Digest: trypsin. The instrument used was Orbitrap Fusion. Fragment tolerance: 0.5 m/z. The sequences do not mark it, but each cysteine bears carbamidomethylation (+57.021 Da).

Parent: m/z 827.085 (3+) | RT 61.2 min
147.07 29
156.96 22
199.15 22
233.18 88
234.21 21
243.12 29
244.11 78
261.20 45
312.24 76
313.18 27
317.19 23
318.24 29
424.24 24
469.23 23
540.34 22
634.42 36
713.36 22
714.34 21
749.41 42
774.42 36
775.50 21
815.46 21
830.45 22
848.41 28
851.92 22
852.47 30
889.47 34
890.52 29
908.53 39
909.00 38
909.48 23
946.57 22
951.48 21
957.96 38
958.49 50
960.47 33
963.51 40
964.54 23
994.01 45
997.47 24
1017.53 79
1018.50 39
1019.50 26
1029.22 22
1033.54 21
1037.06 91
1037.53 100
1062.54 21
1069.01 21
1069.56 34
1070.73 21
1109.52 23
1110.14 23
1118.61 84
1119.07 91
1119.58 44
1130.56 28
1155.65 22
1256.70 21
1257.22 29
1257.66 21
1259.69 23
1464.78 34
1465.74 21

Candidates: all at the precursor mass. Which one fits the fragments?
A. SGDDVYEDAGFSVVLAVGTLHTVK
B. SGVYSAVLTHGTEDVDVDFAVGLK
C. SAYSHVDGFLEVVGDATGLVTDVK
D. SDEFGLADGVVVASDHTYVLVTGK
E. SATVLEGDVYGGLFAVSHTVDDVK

B, sequence SGVYSAVLTHGTEDVDVDFAVGLK. The b and y ion matches total 3 for A, 16 for B, 3 for C, 2 for D and 3 for E.

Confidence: 99%
Peak identities: {"y1+": 147.07, "y3+": 317.19, "y6+": 634.42, "y7+": 749.41, "y8+": 848.41, "y9+": 963.51, "y10+": 1062.54, "y14+": 1464.78, "y16++": 851.92, "y17++": 908.53, "y18++": 958.49, "y19++": 994.01, "y20++": 1037.06, "y21++": 1118.61, "b3+": 244.11, "y2-NH3+": 243.12, "y5-H2O+": 469.23, "y8-H2O+": 830.45, "y9-NH3+": 946.57, "y21-H2O++": 1109.52, "y9+ isotope": 964.54, "y14+ isotope": 1465.74}